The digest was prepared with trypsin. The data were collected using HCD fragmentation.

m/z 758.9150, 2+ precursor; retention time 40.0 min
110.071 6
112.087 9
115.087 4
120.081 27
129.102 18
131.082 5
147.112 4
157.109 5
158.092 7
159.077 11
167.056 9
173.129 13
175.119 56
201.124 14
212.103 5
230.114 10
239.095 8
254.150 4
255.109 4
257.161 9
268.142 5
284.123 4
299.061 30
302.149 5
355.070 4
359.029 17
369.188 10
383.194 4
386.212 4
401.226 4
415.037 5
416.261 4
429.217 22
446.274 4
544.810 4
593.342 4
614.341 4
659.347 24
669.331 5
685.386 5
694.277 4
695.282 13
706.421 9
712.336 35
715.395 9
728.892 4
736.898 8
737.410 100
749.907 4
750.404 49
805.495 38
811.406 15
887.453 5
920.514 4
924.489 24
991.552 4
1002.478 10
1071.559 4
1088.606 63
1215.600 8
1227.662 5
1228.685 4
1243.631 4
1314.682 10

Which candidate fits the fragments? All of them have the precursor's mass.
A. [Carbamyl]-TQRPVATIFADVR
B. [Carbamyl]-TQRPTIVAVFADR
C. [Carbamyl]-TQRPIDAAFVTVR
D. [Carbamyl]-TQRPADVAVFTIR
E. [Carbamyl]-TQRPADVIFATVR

[Carbamyl]-TQRPADVIFATVR, listed as E.

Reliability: very strong
Explained peaks: y1 at 175.119, y4 at 446.274, y5 at 593.342, y6 at 706.421, y7 at 805.495, y8 at 920.514, y9 at 991.552, y10 at 1088.606, y10 2+ at 544.810, b3 at 429.217, b6 at 712.336, b7 at 811.406, b8 at 924.489, b9 at 1071.559, b11 at 1243.631, y1-H2O at 157.109, y1-NH3 at 158.092, y2-NH3 at 257.161, y11-NH3 at 1227.662, y11-NH3 2+ at 614.341, b2-H2O at 255.109, a3 at 401.226, parent-H2O 2+ at 749.907, parent-NH3 2+ at 750.404, TV-CO internal at 173.129, TV internal at 201.124, PAD internal at 284.123, PADV internal at 383.194, R-NH3 immonium at 112.087, F immonium at 120.081